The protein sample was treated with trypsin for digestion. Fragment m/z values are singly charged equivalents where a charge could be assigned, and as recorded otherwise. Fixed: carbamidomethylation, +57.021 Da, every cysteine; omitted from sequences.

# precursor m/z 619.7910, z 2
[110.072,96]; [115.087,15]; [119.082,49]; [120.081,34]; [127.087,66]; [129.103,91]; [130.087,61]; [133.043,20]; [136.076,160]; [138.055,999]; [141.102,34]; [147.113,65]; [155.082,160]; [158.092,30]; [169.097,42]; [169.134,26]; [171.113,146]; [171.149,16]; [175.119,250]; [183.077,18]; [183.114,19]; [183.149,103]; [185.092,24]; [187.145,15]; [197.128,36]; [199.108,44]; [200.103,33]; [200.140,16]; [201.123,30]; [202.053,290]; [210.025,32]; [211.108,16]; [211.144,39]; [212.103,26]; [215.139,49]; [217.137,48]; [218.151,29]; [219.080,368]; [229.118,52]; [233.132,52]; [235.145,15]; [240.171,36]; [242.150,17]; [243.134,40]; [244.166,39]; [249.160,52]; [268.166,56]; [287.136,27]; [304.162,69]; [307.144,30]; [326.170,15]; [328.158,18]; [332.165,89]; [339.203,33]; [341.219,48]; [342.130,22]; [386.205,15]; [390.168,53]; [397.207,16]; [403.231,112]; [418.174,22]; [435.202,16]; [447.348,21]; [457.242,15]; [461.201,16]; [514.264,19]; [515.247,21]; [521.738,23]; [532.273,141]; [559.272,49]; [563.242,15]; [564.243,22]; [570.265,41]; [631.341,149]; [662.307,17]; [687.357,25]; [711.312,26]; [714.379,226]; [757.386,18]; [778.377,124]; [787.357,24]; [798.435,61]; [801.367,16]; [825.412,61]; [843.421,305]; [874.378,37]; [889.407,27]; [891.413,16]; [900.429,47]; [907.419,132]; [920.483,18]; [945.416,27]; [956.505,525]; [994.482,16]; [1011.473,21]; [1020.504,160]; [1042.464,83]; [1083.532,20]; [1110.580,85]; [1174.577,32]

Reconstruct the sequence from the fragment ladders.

The neutral mass is 1237.567 Da for the 2+ precursor at m/z 619.7910.

The y ladder begins at 19.018 (water plus a proton) and is read from the C-terminus:
y1 175.119: +156.101 = R
y2 304.162: +129.043 = E
y3 403.231: +99.069 = V
y4 532.273: +129.042 = E
y5 631.341: +99.068 = V
y6 778.377: +147.036 = M(+15.99)
y7 907.419: +129.042 = E
y8 1020.504: +113.085 = L/I
From the final y ion to the whole peptide (MH+): 218.07 = tentatively A + M(+15.99), or M + S, order unknown

b ladder, starting at 1.007 for a proton, read from the N-terminus:
b2 219.080: +218.073 = tentatively A + M(+15.99), or M + S, order unknown
b3 332.165: +113.085 = L/I

Putting the steps together: (218.073 Da)LEM(+15.99)VEVER. This is not a full sequence. I and L are not distinguished.

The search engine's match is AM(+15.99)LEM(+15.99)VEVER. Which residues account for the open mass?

218.073 Da is AM(+15.99), whose residues add up to 218.073.
Total: 1237.568 Da calculated, 1237.567 Da from the precursor.

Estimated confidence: 0.99
Fragment assignments: {"155.082": "b(2)-CH4SO", "158.092": "y(1)-NH3", "175.119": "y(1)", "219.080": "b(2)", "268.166": "b(3)-CH4SO", "287.136": "y(2)-NH3", "304.162": "y(2)", "332.165": "b(3)", "386.205": "y(3)-NH3", "390.168": "int. M(+15.99)LE", "397.207": "b(4)-CH4SO", "403.231": "y(3)", "514.264": "y(4)-H2O", "515.247": "y(4)-NH3", "532.273": "y(4)", "631.341": "y(5)", "714.379": "y(6)-CH4SO", "778.377": "y(6)", "843.421": "y(7)-CH4SO", "889.407": "y(7)-H2O", "907.419": "y(7)", "956.505": "y(8)-CH4SO", "1020.504": "y(8)"}